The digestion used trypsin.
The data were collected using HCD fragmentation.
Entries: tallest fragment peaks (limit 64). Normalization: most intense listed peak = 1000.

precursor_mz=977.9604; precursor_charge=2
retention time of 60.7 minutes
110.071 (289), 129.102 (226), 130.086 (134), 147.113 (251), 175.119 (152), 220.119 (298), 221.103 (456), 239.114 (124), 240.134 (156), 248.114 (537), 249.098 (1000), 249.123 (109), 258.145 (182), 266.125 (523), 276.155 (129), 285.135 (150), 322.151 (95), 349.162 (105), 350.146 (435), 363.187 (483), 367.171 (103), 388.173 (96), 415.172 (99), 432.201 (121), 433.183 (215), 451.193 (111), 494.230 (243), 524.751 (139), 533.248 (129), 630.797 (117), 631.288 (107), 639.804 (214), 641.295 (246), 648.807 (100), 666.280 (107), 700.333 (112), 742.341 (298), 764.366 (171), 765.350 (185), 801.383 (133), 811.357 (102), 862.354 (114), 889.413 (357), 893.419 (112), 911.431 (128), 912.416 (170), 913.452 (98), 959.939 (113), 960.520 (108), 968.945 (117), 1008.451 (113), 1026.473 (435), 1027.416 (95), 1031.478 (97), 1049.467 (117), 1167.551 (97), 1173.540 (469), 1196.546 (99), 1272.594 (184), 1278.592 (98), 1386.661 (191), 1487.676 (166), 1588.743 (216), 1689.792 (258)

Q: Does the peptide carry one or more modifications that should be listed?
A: None.

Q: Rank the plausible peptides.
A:
- QHTTTNVFHFTFMSEK	0.99

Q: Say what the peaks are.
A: 147.113 (y1); 276.155 (y2); 363.187 (y3); 494.230 (y4); 641.295 (y5); 742.341 (y6); 889.413 (y7); 1026.473 (y8); 1173.540 (y9); 1272.594 (y10); 1386.661 (y11); 1588.743 (y13); 1689.792 (y14); 266.125 (b2); 367.171 (b3); 129.102 (y1-18); 130.086 (y1-17); 258.145 (y2-18); 1008.451 (y8-18); 248.114 (b2-18); 249.098 (b2-17); 349.162 (b3-18); 350.146 (b3-17); 451.193 (b4-17); 666.280 (b6-17); 764.366 (b7-18); 765.350 (b7-17); 911.431 (b8-18); 912.416 (b8-17); 1049.467 (b9-17); 524.751 (b9-18(2+)); 1196.546 (b10-17); 648.807 (b11-18(2+)); 968.945 (parent-18(2+)); 221.103 (int HT-18); 239.114 (int HT); 249.123 (int FT); 285.135 (int FH); 432.201 (int FHF); 533.248 (int FHFT); 110.071 (immonium H)

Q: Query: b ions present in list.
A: b2 and b3.

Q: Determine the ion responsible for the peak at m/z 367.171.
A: What appears at m/z 367.171 is b3, namely the first 3 residues (QHT), charge 1+.